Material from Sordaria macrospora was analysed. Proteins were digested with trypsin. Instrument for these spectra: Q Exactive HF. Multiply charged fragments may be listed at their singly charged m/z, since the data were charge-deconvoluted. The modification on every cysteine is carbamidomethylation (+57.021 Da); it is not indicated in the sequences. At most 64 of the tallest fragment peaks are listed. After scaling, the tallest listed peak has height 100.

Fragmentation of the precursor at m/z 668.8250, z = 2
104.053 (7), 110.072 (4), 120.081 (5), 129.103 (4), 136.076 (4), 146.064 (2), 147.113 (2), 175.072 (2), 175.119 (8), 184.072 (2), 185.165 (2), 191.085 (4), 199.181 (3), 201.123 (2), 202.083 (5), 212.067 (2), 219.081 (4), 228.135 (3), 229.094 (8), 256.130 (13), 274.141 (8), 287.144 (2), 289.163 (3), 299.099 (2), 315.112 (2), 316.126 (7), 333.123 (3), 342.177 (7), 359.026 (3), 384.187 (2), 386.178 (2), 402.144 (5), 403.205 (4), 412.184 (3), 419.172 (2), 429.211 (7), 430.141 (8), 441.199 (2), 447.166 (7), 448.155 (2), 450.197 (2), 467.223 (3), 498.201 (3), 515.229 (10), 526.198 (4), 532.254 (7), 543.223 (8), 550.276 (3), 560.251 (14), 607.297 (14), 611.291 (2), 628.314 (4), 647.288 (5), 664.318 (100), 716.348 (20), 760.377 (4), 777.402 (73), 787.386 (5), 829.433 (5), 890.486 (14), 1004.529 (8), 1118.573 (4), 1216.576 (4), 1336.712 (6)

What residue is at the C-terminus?
Arginine [R].

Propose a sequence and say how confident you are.
MSNNLIGGFNNR 99%

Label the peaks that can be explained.
175.119 y1, 289.163 y2, 403.205 y3, 550.276 y4, 607.297 y5, 664.318 y6, 777.402 y7, 890.486 y8, 1004.529 y9, 1118.573 y10, 219.081 b2, 333.123 b3, 447.166 b4, 560.251 b5, 386.178 y3-NH3, 647.288 y6-NH3, 760.377 y7-NH3, 315.112 b3-H2O, 430.141 b4-NH3, 543.223 b5-NH3, 191.085 a2, 419.172 a4, 532.254 a5, 184.072 internal SN-H2O, 202.083 internal SN, 228.135 internal NL, 229.094 internal NN, 316.126 internal SNN, 342.177 internal NNL, 429.211 internal SNNL, 104.053 M immonium, 120.081 F immonium

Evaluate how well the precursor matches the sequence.
Expected m/z 668.8250; deviation +0.1 ppm.

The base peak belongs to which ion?
m/z 664.318 represents y6, namely the last 6 residues (GGFNNR), charge 1+.

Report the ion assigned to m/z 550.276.
m/z 550.276 is y4: the last 4 residues (FNNR), charge 1+.